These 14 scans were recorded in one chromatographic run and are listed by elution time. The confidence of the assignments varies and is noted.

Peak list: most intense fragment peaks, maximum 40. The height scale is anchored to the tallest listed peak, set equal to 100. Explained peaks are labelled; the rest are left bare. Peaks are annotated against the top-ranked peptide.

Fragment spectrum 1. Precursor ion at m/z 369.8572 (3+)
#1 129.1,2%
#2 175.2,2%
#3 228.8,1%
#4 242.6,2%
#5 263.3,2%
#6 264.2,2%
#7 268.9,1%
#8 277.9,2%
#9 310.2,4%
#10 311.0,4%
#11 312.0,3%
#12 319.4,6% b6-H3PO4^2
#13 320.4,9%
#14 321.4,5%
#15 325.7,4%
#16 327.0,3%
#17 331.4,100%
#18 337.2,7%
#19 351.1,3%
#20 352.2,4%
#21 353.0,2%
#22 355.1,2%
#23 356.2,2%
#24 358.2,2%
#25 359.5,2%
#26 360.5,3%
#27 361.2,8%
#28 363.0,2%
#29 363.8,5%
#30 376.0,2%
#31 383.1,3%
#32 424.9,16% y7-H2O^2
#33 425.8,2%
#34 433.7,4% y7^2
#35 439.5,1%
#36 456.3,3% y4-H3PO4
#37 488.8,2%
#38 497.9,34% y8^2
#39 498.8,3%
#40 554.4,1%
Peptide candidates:
* LKQPST[Phospho]PTR - 0.90
* LKQPS[Phospho]TPTR - 0.05
Localization is not certain.

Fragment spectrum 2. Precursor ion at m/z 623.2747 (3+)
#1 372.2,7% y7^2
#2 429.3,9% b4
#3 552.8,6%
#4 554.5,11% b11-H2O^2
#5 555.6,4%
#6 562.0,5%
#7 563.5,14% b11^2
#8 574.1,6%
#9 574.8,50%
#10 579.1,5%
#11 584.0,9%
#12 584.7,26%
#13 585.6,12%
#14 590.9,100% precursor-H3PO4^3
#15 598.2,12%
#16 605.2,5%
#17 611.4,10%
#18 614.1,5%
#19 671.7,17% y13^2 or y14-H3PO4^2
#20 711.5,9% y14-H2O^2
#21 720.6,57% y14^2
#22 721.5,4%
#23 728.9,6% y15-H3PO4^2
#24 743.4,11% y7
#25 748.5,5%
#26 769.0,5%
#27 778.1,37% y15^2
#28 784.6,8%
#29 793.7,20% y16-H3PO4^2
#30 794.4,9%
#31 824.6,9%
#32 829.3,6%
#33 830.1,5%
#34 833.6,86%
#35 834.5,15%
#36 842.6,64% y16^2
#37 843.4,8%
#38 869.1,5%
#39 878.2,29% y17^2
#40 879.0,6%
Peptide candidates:
* IAEDPSRDGPSPTS[Phospho]GSSK - 0.25
* IAEDPSRDGPSPTSGSS[Phospho]K - 0.25
* IAEDPSRDGPSPTSGS[Phospho]SK - 0.25
* IAEDPSRDGPS[Phospho]PTSGSSK - 0.10
Localization is not certain.

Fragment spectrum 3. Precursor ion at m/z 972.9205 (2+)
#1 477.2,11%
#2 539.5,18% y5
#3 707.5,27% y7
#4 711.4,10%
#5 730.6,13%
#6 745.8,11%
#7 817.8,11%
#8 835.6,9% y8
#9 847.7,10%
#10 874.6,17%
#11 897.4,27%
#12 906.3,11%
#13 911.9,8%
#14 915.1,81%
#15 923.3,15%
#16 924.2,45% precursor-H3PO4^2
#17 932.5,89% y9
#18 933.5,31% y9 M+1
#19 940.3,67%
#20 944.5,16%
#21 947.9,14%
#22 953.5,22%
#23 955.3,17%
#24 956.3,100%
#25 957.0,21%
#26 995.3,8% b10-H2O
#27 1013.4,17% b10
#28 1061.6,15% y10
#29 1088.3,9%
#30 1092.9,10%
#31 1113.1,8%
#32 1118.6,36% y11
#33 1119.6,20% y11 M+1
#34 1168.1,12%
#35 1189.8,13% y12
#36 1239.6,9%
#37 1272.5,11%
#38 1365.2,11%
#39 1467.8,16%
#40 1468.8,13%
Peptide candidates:
* ADESS[Phospho]DAAGEPQPAPAPVR - 0.45
* ADES[Phospho]SDAAGEPQPAPAPVR - 0.45
Localization is not certain.

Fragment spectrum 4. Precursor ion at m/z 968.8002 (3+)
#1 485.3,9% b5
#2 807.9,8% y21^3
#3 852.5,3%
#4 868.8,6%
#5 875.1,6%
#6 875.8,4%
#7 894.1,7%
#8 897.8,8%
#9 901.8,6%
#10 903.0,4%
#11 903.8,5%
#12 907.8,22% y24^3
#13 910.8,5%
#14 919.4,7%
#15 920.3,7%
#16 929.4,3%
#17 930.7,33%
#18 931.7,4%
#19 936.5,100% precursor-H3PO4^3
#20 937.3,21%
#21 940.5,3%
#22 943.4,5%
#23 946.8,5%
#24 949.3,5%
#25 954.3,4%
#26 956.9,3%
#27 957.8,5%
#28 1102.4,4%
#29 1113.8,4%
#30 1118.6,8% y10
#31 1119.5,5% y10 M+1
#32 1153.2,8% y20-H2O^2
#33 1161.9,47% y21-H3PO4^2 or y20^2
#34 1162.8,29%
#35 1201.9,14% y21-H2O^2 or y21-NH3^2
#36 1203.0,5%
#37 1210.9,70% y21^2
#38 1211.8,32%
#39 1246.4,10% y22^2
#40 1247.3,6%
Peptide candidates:
* SPTQAPPPPARKES[Phospho]FDSQSLINNQSK - 0.80
* SPTQAPPPPARKESFDS[Phospho]QSLINNQSK - 0.05
Localization is not certain.

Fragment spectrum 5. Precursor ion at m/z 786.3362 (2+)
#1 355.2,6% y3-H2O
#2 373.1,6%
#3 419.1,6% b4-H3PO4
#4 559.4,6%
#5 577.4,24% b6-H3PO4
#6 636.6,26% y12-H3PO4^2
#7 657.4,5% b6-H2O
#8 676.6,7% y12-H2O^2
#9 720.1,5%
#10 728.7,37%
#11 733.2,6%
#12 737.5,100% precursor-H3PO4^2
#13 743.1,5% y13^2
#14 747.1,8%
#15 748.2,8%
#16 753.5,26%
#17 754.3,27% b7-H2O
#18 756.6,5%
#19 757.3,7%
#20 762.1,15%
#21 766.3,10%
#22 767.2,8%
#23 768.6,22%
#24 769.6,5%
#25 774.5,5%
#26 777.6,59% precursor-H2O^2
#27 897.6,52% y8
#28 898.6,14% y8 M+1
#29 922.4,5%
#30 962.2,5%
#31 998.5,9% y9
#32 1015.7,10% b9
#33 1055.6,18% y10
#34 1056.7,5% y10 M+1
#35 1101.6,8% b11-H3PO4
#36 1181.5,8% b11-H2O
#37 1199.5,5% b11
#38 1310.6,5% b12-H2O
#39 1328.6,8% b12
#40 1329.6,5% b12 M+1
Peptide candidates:
* SDS[Phospho]FGTPNEAIEPK - 0.85
* S[Phospho]DSFGTPNEAIEPK - 0.10
Localization is not certain.

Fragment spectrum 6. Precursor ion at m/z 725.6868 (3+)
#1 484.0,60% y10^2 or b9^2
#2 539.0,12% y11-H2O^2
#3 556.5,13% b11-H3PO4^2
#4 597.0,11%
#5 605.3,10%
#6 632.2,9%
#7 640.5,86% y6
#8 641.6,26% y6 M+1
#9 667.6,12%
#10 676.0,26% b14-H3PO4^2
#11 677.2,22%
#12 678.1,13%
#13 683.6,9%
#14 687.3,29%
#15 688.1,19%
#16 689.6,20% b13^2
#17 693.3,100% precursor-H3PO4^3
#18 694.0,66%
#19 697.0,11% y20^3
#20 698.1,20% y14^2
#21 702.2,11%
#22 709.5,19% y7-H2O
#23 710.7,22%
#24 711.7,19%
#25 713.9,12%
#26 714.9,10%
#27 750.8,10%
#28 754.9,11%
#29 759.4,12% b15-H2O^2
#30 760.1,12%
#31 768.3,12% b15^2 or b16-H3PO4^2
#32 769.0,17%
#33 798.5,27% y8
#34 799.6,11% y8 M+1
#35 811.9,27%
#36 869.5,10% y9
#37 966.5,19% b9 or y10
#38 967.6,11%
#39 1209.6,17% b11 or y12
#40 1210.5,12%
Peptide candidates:
* SAS[Phospho]DINLKGDQPAASPGPTLR - 0.45
* S[Phospho]ASDINLKGDQPAASPGPTLR - 0.45
Localization is not certain.

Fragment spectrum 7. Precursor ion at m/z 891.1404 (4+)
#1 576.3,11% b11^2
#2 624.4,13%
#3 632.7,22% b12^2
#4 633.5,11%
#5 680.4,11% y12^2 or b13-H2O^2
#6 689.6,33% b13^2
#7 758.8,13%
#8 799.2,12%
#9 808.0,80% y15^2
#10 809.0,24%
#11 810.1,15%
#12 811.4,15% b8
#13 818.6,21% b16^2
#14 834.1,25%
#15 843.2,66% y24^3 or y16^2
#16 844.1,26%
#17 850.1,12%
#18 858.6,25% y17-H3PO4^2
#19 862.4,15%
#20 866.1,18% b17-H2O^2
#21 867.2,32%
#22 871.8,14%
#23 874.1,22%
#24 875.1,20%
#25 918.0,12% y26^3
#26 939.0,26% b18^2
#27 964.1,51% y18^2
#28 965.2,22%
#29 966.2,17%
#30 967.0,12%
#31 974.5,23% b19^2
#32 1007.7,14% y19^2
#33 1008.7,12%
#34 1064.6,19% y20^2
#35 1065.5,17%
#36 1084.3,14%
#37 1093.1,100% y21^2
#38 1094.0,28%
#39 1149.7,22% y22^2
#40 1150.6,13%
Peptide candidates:
* ANGHSTDQPQDLLGNSLQAPASPSSSTSSHC[Carbamidomethyl]SS[Phospho]R - 0.10
* ANGHSTDQPQDLLGNSLQAPASPSSSTSSHC[Carbamidomethyl]S[Phospho]SR - 0.10
* ANGHSTDQPQDLLGNSLQAPASPSSSTSS[Phospho]HC[Carbamidomethyl]SSR - 0.10
* ANGHSTDQPQDLLGNSLQAPASPSSSTS[Phospho]SHC[Carbamidomethyl]SSR - 0.10
Localization is not certain.

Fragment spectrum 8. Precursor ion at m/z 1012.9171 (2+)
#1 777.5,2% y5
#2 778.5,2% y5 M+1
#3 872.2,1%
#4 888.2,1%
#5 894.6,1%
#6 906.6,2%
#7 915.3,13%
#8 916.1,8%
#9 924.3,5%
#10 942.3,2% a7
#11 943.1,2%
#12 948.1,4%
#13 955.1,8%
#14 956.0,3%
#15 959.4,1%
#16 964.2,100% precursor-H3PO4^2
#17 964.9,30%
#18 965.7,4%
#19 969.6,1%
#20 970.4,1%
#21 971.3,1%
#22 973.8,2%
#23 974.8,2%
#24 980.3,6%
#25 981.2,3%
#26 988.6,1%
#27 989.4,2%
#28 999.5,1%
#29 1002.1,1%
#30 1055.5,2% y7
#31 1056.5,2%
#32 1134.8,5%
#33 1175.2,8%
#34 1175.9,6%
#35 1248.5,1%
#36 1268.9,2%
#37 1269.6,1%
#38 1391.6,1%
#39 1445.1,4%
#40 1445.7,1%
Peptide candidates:
* RRT[Phospho]PS[Phospho]PDYDLYYYR - 0.60

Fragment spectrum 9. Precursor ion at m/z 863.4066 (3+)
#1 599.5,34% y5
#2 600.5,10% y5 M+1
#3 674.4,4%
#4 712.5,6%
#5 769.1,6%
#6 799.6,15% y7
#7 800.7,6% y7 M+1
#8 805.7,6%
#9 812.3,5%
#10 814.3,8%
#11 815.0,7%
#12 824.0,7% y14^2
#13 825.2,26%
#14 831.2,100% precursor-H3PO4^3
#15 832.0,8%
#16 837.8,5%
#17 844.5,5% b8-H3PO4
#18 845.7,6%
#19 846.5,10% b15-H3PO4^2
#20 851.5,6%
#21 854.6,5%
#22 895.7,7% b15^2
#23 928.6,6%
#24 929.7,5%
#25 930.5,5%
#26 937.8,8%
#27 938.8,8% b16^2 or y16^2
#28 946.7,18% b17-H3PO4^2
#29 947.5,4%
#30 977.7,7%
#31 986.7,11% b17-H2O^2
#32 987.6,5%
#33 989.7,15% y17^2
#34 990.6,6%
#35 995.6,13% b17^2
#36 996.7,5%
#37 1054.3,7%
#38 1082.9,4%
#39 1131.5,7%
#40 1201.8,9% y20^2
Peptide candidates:
* SVS[Phospho]QETETERETGFQSLPLNQK - 0.45
* S[Phospho]VSQETETERETGFQSLPLNQK - 0.40
Localization is not certain.

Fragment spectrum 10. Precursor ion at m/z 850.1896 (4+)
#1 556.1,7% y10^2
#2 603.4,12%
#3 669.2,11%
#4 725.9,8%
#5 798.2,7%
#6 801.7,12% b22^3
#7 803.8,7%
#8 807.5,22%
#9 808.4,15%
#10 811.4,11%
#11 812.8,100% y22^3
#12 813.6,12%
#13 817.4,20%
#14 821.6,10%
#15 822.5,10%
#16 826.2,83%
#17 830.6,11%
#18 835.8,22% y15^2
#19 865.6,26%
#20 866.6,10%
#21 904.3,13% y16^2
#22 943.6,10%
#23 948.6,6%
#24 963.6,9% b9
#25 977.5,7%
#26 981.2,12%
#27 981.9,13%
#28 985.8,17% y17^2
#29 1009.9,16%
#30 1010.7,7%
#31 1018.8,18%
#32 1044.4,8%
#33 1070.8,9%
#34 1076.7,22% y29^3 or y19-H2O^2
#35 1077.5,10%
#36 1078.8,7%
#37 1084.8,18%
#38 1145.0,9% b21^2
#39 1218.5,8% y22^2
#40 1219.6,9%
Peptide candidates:
* VASLS[Phospho]PARTPPASLYHGYLPENGVLRPEPTK - 0.55
* VAS[Phospho]LSPARTPPASLYHGYLPENGVLRPEPTK - 0.15
* VASLSPART[Phospho]PPASLYHGYLPENGVLRPEPTK - 0.10
* VASLSPARTPPAS[Phospho]LYHGYLPENGVLRPEPTK - 0.10
Localization is not certain.

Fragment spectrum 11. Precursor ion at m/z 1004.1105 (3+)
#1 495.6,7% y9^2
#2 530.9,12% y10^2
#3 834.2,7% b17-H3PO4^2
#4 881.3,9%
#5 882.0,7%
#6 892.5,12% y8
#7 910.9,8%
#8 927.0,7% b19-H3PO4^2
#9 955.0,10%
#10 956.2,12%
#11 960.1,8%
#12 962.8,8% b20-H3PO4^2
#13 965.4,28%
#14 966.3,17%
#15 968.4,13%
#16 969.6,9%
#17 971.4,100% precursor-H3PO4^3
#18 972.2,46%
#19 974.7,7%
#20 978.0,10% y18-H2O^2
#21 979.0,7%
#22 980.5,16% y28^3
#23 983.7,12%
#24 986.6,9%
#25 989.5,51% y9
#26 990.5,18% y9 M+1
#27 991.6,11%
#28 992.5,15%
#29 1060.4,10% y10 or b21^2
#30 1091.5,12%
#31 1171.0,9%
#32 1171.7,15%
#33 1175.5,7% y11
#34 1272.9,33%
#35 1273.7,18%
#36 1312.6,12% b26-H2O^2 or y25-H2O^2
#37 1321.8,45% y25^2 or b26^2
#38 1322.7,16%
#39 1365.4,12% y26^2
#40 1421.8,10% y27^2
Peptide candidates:
* APLSPGVTTTLT[Phospho]DDEDAADAPGTFSMGHR - 0.30
* APLSPGVT[Phospho]TTLTDDEDAADAPGTFSMGHR - 0.15
* APLSPGVTTT[Phospho]LTDDEDAADAPGTFSMGHR - 0.15
* APLSPGVTT[Phospho]TLTDDEDAADAPGTFSMGHR - 0.15
Localization is not certain.

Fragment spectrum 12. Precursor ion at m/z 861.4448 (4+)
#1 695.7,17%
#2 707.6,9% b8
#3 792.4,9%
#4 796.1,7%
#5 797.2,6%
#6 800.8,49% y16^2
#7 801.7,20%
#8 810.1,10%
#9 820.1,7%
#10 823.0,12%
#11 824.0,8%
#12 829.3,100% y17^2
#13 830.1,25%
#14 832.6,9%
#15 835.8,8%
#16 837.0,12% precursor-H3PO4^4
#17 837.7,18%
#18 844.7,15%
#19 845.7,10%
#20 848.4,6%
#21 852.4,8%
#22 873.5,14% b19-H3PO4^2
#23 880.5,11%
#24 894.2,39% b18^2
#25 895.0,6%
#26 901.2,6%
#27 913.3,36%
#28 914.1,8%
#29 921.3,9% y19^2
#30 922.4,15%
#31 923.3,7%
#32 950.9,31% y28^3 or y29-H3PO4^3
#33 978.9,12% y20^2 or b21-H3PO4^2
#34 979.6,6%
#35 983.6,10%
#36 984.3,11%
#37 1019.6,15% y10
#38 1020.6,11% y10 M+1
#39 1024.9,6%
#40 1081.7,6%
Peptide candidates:
* VGGPLAVLGPSRS[Phospho]SEDLAGPLPSSVPSSTTSSKPK - 0.30
* VGGPLAVLGPS[Phospho]RSSEDLAGPLPSSVPSSTTSSKPK - 0.30
* VGGPLAVLGPSRSS[Phospho]EDLAGPLPSSVPSSTTSSKPK - 0.30
Localization is not certain.

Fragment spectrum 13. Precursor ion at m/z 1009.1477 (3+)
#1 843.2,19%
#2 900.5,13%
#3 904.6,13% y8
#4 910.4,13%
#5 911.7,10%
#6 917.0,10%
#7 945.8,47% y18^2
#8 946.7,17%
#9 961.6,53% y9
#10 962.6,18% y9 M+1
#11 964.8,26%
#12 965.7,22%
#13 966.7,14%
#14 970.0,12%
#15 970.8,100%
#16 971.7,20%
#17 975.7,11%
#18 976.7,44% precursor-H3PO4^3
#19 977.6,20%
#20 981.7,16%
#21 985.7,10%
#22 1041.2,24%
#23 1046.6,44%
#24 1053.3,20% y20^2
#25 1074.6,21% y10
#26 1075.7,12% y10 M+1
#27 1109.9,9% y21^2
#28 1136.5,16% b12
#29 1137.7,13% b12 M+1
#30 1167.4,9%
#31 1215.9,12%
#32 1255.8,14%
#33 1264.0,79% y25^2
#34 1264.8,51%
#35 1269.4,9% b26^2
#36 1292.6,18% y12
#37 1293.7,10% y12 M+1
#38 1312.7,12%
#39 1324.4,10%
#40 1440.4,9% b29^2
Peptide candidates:
* TGSSS[Phospho]PPGGLSKPGSQLDSMLGSLQSDLNK - 0.50
* TGS[Phospho]SSPPGGLSKPGSQLDSMLGSLQSDLNK - 0.15
* TGSS[Phospho]SPPGGLSKPGSQLDSMLGSLQSDLNK - 0.10
* T[Phospho]GSSSPPGGLSKPGSQLDSMLGSLQSDLNK - 0.05
Localization is not certain.

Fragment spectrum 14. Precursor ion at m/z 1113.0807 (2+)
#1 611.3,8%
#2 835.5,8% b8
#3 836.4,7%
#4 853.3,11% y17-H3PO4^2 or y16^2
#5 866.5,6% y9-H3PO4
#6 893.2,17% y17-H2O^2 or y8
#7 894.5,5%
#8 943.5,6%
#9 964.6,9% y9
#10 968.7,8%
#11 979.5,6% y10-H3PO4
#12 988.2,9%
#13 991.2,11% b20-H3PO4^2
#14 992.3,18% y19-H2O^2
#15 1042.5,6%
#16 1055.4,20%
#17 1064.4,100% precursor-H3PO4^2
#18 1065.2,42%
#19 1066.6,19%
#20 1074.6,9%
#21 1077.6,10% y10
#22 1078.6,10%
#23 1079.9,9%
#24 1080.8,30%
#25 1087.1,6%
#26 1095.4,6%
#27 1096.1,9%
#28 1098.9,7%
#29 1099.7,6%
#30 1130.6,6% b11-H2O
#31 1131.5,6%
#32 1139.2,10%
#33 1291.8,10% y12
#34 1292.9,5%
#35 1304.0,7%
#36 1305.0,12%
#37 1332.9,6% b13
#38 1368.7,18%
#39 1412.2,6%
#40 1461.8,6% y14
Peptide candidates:
* [Gln->pyro-Glu]-QIPTPEDAVTILAGSPLS[Phospho]PKK - 0.55
* [Gln->pyro-Glu]-QIPTPEDAVTILAGS[Phospho]PLSPKK - 0.30
Localization is not certain.

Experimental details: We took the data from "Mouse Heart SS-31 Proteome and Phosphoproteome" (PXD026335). Sample species: Mus musculus. Sample details: material: heart; extract: phosphopeptide enrichment (Fe-IMAC); method: LTQ Orbitrap Velos, CID ion trap MS/MS. Digestion enzyme: trypsin. Fragmentation: CID. Fragments were measured at unit resolution, so match them within 0.5 m/z.